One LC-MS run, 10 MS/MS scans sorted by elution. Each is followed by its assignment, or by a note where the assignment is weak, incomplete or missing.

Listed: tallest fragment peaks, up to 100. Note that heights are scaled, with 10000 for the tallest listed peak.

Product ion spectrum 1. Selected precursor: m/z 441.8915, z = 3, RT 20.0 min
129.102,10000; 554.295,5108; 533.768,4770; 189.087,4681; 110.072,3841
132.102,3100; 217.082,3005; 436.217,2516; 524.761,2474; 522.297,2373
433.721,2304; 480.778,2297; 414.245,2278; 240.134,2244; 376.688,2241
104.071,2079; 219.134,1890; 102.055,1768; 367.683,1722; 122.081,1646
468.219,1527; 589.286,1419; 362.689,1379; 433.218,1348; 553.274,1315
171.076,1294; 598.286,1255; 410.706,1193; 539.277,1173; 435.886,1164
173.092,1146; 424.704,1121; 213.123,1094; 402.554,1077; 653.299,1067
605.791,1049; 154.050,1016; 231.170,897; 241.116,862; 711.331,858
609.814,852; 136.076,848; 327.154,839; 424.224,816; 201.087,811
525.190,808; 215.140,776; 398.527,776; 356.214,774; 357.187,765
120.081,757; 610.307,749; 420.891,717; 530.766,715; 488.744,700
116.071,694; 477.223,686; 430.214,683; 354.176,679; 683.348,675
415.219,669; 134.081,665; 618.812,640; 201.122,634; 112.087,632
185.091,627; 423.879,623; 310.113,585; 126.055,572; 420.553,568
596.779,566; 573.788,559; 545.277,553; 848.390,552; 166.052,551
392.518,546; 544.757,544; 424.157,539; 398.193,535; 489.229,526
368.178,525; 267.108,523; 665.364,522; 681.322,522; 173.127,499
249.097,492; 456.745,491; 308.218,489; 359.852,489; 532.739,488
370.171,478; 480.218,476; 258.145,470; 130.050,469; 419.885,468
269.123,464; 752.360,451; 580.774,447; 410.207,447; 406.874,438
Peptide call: EERRYIEESI, likely, 75%
Peak labels:
* 102.055 = a1
* 112.087 = imm. R-NH3
* 132.102 = y1
* 136.076 = imm. Y
* 201.122 = y2-H2O
* 219.134 = y2
* 367.683 = b5++
* 415.219 = b6-H2O++
* 424.224 = b6++
* 435.886 = precursor-H2O+++
* 436.217 = precursor-NH3+++
* 477.223 = y4
* 488.744 = b7++
* 544.757 = b8-NH3++
* 553.274 = b8++
* 589.286 = y9-NH3++
* 596.779 = b9++

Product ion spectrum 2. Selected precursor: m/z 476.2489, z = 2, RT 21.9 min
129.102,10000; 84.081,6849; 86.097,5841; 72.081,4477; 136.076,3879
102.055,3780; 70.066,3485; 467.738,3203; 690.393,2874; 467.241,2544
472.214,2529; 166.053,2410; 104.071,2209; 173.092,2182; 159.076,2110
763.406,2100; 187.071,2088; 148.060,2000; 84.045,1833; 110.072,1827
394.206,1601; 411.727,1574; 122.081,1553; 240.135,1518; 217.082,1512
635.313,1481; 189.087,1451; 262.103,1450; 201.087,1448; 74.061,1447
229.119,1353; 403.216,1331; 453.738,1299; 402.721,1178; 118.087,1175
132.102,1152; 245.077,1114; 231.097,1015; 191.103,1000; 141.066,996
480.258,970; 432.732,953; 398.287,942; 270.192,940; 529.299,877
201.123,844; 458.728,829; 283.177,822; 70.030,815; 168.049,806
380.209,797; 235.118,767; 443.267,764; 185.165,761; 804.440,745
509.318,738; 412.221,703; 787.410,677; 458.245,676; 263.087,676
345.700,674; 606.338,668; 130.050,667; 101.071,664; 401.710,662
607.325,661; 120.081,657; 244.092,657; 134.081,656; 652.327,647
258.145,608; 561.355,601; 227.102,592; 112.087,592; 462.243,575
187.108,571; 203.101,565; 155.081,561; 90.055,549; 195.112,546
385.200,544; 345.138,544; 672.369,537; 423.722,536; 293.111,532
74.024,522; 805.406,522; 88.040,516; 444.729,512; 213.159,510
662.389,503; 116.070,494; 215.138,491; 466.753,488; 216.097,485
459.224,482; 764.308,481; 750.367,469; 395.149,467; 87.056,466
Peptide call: unknown

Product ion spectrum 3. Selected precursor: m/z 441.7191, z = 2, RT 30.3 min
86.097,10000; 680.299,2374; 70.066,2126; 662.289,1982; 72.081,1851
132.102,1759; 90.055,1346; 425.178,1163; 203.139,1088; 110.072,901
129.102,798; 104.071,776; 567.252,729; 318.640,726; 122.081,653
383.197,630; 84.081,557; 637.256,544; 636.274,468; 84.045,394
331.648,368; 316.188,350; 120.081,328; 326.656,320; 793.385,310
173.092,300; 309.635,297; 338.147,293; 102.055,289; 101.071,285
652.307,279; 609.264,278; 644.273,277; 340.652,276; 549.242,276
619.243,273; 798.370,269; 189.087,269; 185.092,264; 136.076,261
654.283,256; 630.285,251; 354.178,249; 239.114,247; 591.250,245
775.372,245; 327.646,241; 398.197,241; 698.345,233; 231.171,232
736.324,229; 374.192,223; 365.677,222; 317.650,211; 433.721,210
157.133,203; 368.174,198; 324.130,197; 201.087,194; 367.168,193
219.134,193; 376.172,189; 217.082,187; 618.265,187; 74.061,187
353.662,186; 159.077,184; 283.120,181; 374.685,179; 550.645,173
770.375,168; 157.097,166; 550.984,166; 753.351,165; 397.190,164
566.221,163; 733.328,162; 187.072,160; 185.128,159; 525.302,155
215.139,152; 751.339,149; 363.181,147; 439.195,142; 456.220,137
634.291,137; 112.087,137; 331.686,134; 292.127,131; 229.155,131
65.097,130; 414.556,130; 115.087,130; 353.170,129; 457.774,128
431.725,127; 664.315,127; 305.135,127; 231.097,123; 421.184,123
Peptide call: GEHTPSALA, very likely, 90%
PTMs: none | Chemical formula: C37H59N11O14 | Bonds covered: 6 of 8 | Order not fixed by the main ion series: G1-E2, P5-S6
Peak labels:
* 70.066 = imm. P
* 74.061 = imm. T
* 84.045 = imm. E-H2O
* 86.097 = imm. L/I
* 90.055 = y1
* 102.055 = imm. E
* 110.072 = imm. H
* 157.097 = int PS-CO
* 159.077 = a2
* 185.092 = int PS
* 185.128 = y2-H2O
* 187.072 = b2
* 203.139 = y2
* 239.114 = int HT
* 305.135 = b6++
* 324.130 = b3
* 331.648 = b7-H2O++
* 340.652 = b7++
* 425.178 = b4
* 591.250 = b6-H2O
* 609.264 = b6
* 652.307 = a7
* 662.289 = b7-H2O
* 680.299 = b7
* 775.372 = b8-H2O
* 793.385 = b8

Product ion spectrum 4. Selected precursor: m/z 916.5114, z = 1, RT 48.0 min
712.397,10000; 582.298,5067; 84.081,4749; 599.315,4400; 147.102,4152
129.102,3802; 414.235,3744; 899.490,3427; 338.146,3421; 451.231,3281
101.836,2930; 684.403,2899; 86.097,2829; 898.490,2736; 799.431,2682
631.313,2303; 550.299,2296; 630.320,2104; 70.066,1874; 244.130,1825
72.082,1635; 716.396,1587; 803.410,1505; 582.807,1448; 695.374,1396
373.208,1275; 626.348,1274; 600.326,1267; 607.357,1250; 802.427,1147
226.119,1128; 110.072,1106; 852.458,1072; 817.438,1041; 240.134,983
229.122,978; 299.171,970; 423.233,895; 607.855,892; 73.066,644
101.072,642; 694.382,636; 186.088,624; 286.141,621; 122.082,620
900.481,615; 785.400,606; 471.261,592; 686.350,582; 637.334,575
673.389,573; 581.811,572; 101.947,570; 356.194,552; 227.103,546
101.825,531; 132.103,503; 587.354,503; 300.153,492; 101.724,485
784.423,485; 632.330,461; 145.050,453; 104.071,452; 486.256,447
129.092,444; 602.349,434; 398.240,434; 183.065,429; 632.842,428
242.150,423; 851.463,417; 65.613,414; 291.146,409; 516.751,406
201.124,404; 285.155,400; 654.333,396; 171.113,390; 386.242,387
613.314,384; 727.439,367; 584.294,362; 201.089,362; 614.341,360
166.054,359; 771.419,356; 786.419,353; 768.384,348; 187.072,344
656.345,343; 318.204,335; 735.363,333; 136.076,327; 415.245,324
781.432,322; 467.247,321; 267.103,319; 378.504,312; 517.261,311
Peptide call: KDAVGQISV, very likely, 95%
PTMs: none | Chemical formula: C39H69N11O14 | Bonds covered: 7 of 8 | Order not fixed by the main ion series: K1-D2
Peak labels:
* 72.082 = imm. V
* 84.081 = imm. K-NH3
* 86.097 = imm. L/I
* 101.072 = imm. Q
* 244.130 = b2
* 285.155 = int VGQ
* 286.141 = int DAV
* 299.171 = int GQI
* 318.204 = y3
* 356.194 = int AVGQ
* 386.242 = a4
* 398.240 = int VGQI
* 414.235 = b4
* 471.261 = b5
* 486.256 = y5-NH3
* 582.298 = b6-NH3
* 599.315 = b6
* 602.349 = y6
* 673.389 = y7
* 684.403 = a7
* 694.382 = b7-H2O
* 695.374 = b7-NH3
* 712.397 = b7
* 781.432 = b8-H2O
* 799.431 = b8
* 898.490 = precursor-H2O
* 899.490 = precursor-NH3

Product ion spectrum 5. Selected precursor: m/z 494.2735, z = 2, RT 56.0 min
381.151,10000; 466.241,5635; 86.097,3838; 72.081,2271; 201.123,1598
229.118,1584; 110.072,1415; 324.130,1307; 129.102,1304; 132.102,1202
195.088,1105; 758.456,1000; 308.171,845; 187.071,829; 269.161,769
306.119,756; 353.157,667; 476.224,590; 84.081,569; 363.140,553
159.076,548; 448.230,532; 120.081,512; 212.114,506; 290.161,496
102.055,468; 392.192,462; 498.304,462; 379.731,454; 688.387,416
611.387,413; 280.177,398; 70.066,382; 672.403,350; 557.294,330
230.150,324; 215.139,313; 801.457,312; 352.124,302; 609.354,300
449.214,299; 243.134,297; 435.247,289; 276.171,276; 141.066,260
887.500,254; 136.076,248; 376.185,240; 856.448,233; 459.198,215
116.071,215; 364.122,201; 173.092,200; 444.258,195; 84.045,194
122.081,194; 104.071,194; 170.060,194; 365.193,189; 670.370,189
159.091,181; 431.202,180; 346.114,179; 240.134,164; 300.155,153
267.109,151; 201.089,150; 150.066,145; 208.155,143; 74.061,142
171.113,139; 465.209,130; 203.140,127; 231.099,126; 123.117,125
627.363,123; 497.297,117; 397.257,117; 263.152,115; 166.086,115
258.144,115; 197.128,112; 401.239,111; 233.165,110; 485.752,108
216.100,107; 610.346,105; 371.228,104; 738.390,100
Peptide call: no reliable match

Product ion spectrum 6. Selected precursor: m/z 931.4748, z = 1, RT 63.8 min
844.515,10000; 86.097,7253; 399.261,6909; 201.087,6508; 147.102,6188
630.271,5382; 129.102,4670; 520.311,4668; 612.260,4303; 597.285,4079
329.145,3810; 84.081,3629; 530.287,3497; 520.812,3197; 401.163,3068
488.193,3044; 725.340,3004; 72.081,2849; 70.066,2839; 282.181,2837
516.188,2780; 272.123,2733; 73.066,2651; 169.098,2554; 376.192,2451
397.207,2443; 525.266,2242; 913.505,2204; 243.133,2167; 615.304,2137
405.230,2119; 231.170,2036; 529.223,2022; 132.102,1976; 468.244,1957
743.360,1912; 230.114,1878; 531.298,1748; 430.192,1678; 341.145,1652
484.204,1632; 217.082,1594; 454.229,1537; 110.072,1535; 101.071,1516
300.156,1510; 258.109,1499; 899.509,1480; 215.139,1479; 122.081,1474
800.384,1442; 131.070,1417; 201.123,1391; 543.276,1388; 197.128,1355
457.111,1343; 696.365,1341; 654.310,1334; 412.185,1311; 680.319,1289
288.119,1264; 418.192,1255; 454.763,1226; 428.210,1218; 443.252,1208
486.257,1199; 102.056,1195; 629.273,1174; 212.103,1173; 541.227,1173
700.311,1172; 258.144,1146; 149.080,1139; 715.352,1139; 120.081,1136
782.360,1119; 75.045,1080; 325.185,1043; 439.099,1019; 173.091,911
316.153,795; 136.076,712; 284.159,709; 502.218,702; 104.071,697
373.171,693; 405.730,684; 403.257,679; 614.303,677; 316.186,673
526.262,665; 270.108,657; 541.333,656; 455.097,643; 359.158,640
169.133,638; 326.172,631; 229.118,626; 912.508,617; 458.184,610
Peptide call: AEAEQTLGL, very likely, 95%
PTMs: none | Chemical formula: C39H66N10O16 | Bonds covered: 7 of 8 | Order not fixed by the main ion series: A1-E2
Peak labels:
* 86.097 = imm. L/I
* 101.071 = imm. Q
* 102.056 = imm. E
* 132.102 = y1
* 173.091 = a2
* 201.087 = b2
* 272.123 = b3
* 329.145 = int AEQ
* 341.145 = int EQT-H2O
* 359.158 = int EQT
* 373.171 = a4
* 401.163 = b4
* 403.257 = y4
* 430.192 = int AEQT
* 529.223 = b5
* 612.260 = b6-H2O
* 630.271 = b6
* 725.340 = b7-H2O
* 743.360 = b7
* 782.360 = b8-H2O
* 800.384 = b8

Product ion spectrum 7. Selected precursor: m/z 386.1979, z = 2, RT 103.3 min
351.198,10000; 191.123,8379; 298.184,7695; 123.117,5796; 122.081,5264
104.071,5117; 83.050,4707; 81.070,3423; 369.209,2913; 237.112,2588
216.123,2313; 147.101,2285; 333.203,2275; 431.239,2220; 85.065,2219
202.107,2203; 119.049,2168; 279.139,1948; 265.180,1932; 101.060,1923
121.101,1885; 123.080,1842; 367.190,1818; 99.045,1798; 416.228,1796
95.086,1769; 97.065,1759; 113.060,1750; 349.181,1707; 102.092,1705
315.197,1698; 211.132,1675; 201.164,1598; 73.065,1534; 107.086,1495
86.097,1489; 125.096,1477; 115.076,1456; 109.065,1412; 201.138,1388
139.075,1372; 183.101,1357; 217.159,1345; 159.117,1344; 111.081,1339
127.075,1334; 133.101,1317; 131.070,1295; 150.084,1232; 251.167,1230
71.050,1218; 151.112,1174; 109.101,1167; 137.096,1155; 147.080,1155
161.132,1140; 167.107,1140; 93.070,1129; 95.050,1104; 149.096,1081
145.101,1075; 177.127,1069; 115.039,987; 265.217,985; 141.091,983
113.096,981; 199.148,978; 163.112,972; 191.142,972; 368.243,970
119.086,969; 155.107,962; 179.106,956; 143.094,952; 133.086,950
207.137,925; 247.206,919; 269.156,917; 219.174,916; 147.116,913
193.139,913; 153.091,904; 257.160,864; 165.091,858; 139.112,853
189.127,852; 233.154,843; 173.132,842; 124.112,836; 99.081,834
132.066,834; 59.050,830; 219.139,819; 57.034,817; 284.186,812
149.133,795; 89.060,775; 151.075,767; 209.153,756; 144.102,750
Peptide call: unidentified

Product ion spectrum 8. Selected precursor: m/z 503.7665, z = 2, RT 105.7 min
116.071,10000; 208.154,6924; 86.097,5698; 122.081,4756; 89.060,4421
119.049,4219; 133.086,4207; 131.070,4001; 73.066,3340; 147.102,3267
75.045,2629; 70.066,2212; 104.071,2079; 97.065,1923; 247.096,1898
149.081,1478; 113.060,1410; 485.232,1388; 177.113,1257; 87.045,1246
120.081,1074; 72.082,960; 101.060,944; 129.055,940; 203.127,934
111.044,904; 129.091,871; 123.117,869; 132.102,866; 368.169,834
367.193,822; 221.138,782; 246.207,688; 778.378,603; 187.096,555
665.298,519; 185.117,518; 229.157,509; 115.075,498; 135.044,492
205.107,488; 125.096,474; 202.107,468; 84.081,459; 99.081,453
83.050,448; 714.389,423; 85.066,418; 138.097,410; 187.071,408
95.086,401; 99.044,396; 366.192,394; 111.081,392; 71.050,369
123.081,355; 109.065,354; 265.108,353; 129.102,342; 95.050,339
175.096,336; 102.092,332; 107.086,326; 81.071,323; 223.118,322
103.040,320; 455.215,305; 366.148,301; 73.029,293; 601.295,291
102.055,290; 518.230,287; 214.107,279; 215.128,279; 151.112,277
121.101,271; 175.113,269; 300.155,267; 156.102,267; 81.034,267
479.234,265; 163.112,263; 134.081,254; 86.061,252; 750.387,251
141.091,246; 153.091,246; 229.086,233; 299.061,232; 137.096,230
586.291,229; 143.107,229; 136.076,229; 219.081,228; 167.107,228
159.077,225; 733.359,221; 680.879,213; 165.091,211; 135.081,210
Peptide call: GELM[Oxidation]AFLLP, toss-up, 60%
Peak labels:
* 70.066 = imm. P
* 86.097 = imm. L/I
* 102.055 = imm. E
* 116.071 = y1
* 120.081 = imm. F
* 159.077 = a2
* 187.071 = b2
* 229.157 = y2
* 300.155 = b3
* 366.148 = int M[Oxidation]AF
* 479.234 = int LM[Oxidation]AF
* 518.230 = b5
* 665.298 = b6
* 714.389 = b7-CH4SO
* 750.387 = a7
* 778.378 = b7

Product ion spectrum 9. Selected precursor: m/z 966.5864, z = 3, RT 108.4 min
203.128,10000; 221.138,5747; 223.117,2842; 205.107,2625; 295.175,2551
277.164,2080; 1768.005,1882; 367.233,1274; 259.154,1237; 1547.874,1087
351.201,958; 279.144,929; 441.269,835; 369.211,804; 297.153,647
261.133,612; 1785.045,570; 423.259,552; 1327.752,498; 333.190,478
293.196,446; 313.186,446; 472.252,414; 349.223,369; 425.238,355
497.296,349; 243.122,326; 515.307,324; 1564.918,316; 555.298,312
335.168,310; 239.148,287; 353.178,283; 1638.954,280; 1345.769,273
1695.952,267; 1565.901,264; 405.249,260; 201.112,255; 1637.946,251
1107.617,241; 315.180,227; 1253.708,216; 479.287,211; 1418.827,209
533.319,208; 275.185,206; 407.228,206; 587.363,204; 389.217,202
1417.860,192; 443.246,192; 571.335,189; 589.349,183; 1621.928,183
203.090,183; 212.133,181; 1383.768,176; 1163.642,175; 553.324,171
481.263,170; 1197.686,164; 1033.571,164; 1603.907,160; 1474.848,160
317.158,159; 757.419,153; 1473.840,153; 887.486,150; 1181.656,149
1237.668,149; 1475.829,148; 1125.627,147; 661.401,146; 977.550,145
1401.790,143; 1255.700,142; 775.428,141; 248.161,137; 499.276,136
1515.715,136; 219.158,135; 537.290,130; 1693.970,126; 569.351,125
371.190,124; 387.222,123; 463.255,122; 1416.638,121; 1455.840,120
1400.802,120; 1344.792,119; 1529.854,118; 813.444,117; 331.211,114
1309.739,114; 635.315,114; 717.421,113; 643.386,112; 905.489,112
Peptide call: unassigned

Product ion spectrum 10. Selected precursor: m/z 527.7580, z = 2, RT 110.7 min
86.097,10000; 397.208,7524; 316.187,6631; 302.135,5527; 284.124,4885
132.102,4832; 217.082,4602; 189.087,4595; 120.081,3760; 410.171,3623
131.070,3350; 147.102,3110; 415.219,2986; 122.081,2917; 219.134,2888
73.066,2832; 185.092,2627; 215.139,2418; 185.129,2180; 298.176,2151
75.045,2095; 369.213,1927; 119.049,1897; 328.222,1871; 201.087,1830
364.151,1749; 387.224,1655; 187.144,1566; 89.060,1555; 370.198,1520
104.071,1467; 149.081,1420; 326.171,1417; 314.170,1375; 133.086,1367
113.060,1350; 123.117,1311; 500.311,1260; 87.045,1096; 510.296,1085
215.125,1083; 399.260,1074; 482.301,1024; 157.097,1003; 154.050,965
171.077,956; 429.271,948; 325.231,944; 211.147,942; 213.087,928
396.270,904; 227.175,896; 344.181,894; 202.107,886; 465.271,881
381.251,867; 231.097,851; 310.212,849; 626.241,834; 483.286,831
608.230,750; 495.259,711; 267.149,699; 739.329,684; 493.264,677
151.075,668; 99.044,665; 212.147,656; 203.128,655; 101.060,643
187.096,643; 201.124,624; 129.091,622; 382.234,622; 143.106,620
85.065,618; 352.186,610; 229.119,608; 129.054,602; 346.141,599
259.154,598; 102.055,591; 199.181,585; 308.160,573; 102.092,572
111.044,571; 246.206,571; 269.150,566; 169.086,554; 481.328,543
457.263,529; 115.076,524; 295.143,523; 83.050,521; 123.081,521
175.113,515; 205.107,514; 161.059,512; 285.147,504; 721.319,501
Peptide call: SEFFDLPSL, very likely, 95%
PTMs: none | Chemical formula: C50H71N9O16 | Bonds covered: 6 of 8 | Order not fixed by the main ion series: S1-E2, F4-D5
Peak labels:
* 86.097 = imm. L/I
* 102.055 = imm. E
* 120.081 = imm. F
* 132.102 = y1
* 189.087 = a2
* 201.124 = y2-H2O
* 217.082 = b2
* 219.134 = y2
* 298.176 = y3-H2O
* 316.187 = y3
* 326.171 = int DLP
* 346.141 = b3-H2O
* 364.151 = b3
* 410.171 = int FFD
* 429.271 = y4
* 608.230 = b5-H2O
* 626.241 = b5
* 721.319 = b6-H2O
* 739.329 = b6

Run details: The sample derives from Homo sapiens. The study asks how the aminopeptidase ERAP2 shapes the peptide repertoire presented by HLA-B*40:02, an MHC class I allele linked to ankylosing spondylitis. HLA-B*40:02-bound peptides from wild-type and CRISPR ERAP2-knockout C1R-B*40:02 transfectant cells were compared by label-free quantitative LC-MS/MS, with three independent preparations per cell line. HLA class I peptides immunopurified from 1x10^9 cells with W6/32 antibody, eluted with 1% TFA, 5 kDa filtered; Reprosil C18-Aqua capillary column, 180 min 7-40% acetonitrile gradient, Q Exactive Plus data-dependent MS/MS. The peptides under study were measured in the absence of a protease digestion step. The spectra were recorded with HCD fragmentation.